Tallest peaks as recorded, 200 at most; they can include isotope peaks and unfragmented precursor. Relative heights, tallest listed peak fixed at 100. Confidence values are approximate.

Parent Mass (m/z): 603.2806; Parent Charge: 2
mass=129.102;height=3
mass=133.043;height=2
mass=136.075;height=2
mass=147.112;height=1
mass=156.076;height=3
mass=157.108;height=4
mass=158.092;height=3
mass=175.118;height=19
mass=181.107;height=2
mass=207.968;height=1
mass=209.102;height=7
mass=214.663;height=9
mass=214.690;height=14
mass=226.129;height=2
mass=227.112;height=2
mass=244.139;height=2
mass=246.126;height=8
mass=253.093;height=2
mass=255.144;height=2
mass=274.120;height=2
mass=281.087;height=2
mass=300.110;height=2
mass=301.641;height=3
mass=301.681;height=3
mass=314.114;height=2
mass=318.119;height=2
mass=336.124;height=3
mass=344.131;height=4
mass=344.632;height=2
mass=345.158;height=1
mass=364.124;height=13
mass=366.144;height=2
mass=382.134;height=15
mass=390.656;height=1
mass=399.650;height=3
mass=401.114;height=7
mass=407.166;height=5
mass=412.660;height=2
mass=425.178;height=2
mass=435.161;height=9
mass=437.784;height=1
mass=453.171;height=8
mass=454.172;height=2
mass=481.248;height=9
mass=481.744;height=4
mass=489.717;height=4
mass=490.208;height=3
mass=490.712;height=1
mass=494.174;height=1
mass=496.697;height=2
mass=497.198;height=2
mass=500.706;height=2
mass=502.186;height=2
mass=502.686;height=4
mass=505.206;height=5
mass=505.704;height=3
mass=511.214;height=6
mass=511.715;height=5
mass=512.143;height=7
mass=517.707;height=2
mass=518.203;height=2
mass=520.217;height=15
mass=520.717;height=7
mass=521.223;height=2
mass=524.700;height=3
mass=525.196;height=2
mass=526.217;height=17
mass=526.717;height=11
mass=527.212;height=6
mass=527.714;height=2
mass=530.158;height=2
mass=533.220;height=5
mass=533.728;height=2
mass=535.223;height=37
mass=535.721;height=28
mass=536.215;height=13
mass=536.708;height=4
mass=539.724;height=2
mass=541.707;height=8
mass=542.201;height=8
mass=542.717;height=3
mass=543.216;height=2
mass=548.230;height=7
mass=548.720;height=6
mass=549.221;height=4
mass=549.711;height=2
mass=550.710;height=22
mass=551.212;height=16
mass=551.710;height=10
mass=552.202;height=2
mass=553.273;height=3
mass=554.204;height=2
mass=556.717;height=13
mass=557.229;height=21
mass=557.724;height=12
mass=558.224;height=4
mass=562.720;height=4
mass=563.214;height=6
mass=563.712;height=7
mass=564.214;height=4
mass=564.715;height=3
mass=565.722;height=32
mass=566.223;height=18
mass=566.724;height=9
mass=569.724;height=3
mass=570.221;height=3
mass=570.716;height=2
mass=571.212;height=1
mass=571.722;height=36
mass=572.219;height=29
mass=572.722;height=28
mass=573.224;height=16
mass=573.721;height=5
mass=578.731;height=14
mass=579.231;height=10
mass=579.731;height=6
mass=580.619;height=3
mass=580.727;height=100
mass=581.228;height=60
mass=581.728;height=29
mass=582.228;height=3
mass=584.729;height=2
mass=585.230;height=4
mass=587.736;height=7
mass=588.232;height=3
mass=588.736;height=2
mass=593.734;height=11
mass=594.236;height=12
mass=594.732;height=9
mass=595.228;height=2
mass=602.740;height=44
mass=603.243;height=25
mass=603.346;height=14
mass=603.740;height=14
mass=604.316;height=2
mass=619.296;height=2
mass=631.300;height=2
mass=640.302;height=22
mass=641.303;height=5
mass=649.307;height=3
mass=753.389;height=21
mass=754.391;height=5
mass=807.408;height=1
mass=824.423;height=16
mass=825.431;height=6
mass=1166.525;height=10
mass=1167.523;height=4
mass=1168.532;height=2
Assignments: 175.118 = y1, 553.273 = y4, 640.302 = y5, 753.389 = y6, 824.423 = y7, 481.248 = y8 2+, 382.134 = b3, 453.171 = b4, 157.108 = y1-H2O, 158.092 = y1-NH3, 364.124 = b3-H2O, 435.161 = b4-H2O, 425.178 = a4, 136.075 = Y immonium, 454.172 = b4 13C, 641.303 = y5 13C, 754.391 = y6 13C, 825.431 = y7 13C
Sequence: EDHAISYTNR
Confidence in the match: almost certain, 99%
Modifications: none
Elemental formula: C50H76N16O19
Calculated monoisotopic mass: 1204.5473 Da
Error: -0.5 ppm
Matched intensity: 13%
Bonds covered: 6 of 9
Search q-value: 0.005
Protein's organism: Mus musculus
Peptide ends: one end was not made by the enzyme

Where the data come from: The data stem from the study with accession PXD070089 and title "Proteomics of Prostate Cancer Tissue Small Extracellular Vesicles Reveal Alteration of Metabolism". The material is from Mus musculus. Sample details: material: prostate tissue small extracellular vesicles; extract: ultracentrifugation with iodixanol density cushion. Cleaved with trypsin. Which instrument and fragmentation? Q Exactive HF and HCD.